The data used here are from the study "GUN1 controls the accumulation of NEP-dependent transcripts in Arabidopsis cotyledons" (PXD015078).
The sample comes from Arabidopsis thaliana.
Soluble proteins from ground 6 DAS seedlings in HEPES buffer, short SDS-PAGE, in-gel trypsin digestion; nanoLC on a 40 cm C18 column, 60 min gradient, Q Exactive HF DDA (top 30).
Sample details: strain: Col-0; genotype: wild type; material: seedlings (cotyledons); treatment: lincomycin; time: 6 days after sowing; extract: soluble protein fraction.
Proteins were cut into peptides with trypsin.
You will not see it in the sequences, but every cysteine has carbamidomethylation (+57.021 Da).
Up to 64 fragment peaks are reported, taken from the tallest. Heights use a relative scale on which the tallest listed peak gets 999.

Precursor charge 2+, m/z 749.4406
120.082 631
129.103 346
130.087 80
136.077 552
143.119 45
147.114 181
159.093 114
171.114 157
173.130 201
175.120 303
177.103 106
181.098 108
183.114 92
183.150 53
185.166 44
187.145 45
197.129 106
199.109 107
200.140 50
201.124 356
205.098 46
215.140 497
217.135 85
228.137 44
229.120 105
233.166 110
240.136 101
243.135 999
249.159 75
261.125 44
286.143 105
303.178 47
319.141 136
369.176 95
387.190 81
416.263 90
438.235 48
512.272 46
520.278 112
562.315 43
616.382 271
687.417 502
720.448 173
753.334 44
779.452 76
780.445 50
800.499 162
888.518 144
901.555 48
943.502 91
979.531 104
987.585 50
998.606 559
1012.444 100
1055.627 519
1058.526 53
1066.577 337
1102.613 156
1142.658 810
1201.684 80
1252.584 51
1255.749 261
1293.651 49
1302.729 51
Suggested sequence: IEISGPTLASLIQR
Estimated confidence: almost certain, 99%
Elemental formula: C66H116N18O21
Calculated monoisotopic mass: 1496.8562 Da
Error: +6.9 ppm
Bonds covered: 11 of 13
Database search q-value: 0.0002
Measured neutral mass: 1496.867 Da
Stretches of unproven order: I1-E2, S10-L11
Ion assignments: 243.135 [b2] | 1142.658 [y11] | 998.606 [y9] | 1055.627 [y10] | 687.417 [y6] | 215.140 [a2] | 201.124 [int. IS] | 175.120 [y1] | 616.382 [y5] | 1255.749 [y12] | 173.130 [int. IS-CO] | 800.499 [y7] | 171.114 [int. PT-CO] | 181.098 [int. PT-H2O] | 199.109 [int. PT] | 183.114 [int. IS-H2O] | 416.263 [y3] | 387.190 [int. EISG] | 901.555 [y8] | 303.178 [y2]